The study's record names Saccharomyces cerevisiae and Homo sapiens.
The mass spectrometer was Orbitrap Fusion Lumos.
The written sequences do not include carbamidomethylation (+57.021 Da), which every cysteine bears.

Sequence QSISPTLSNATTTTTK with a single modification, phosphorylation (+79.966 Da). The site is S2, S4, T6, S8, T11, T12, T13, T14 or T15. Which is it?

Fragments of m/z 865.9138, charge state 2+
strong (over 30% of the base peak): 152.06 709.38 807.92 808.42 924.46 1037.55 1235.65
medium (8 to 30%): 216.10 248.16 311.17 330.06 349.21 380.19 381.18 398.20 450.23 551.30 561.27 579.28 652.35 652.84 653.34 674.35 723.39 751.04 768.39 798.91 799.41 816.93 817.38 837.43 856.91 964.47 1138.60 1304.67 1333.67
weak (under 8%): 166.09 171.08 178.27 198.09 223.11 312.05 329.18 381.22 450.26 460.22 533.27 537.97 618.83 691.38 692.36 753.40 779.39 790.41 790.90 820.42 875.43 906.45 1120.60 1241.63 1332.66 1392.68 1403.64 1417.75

The modification lies on S4, hence QSIS[Phospho]PTLSNATTTTTK. When tested against b2 at 216.10 and b3 at 329.18, the placement at S4 holds and the placement at S2 does not. The fragment evidence, y11 at 1138.60 and y12 at 1235.65, agrees with S4 but not with T6. Judged by y9 at 924.46, y10 at 1037.55 and y12 at 1235.65, the fit is to S4 and not to S8.

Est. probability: 99%
Fragment annotation: 248.16 y2 | 349.21 y3 | 551.30 y5 | 652.35 y6 | 723.39 y7 | 837.43 y8 | 924.46 y9 | 1037.55 y10 | 1138.60 y11 | 1235.65 y12 | 216.10 b2 | 329.18 b3 | 906.45 y9-H2O | 1304.67 y13-H3PO4 | 652.84 y13-H3PO4++ | 1417.75 y14-H3PO4 | 198.09 b2-H2O | 311.17 b3-H2O | 398.20 b4-H3PO4 | 709.38 b7-H3PO4 | 816.93 prec-H3PO4++ | 856.91 prec-H2O++ | 653.34 y13-H3PO4++ isotope